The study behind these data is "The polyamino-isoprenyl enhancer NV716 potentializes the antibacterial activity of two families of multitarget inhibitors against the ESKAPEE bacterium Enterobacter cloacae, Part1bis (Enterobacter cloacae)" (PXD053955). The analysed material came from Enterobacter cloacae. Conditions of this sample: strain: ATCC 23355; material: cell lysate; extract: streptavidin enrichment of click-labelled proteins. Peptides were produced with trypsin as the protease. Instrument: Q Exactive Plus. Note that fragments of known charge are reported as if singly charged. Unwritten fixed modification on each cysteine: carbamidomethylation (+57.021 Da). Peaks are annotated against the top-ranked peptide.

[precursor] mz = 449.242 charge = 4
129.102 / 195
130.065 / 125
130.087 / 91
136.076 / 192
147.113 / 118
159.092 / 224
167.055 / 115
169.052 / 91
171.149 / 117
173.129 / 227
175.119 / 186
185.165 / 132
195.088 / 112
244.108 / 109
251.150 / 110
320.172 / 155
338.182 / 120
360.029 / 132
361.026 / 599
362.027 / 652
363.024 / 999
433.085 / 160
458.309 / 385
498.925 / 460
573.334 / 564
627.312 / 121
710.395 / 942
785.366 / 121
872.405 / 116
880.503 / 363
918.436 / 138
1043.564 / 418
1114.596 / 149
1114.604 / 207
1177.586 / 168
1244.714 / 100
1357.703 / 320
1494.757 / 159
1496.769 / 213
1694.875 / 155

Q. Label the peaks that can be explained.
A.
mz,ion
136.076,Imm-Y
159.092,Imm-W
175.119,y1
195.088,int HG
244.108,int GW
251.150,int IH
320.172,int SIH-H2O
338.182,int SIH
458.309,y4
498.925,y13³⁺
573.334,y5
710.395,y6
880.503,y8
1043.564,y9
1114.604,y10
1357.703,y12
1494.757,y13
1694.875,y15

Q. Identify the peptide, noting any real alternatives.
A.
1. VSIHGWAYGIHDGLLR, 99%

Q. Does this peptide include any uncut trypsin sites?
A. No.

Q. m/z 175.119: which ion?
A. That's y1 at m/z 175.119, in other words the last residue (R), charge 1+.

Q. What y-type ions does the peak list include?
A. y1, y4, y5, y6, y8, y9, y10, y12, y13 and y15.